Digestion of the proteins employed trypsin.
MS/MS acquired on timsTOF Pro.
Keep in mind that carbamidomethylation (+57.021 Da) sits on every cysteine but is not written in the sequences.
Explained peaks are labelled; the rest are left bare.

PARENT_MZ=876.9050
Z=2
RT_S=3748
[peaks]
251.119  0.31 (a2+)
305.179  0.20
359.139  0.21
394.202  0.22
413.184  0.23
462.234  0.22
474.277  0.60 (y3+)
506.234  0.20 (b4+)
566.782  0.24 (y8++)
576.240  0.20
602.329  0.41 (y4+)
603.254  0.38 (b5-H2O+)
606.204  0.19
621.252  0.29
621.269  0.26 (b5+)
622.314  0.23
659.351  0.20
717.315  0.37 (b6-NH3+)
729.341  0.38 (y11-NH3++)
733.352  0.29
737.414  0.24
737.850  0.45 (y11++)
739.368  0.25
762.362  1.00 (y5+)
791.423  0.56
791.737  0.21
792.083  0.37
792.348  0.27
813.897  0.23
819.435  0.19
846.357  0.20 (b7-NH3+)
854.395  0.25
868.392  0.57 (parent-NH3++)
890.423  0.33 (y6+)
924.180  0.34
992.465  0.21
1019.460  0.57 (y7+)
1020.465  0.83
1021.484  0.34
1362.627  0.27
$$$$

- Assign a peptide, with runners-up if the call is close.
  #1 MFINDLEQCQWIR | 99%

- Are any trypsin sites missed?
  Count: 0.

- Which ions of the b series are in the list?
  b4 and b5.

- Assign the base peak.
  It is y5+ at m/z 762.362: the last 5 residues (CQWIR), charge 1+.